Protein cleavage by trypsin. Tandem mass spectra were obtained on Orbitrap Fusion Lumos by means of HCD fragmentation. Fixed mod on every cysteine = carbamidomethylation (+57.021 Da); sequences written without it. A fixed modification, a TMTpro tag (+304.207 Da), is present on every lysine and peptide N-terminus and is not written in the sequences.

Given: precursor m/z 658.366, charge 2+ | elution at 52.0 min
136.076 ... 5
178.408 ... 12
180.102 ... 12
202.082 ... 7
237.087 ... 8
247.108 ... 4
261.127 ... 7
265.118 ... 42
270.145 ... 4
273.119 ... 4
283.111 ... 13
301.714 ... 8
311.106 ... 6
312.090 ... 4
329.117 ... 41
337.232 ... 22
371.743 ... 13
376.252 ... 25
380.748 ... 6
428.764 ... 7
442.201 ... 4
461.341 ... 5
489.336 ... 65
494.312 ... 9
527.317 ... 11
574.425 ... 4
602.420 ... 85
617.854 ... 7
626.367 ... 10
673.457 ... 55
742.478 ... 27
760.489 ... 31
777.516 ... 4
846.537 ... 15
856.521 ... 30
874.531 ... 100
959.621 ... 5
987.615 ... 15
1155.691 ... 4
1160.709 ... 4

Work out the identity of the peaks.
immonium Y 136.08, SN internal 202.08, IM[Oxidation] internal 261.13, y2-CH4SO 265.12, ASN internal 273.12, y2-H2O 311.11, y2 329.12, b1 376.25, y3 442.20, a2 461.34, b2 489.34, a3 574.43, b3 602.42, prec-CH4SO++ 626.37, b4 673.46, b5-H2O 742.48, b5 760.49, a6 846.54, b6-H2O 856.52, b6 874.53, a7 959.62, b7 987.62

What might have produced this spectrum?
AIIASNIM[Oxidation]Y
Confidence: almost certain, 99%

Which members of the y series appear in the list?
y2 and y3.

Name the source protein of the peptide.
Exportin-1 (XPO1, O14980), residues 538 to 546.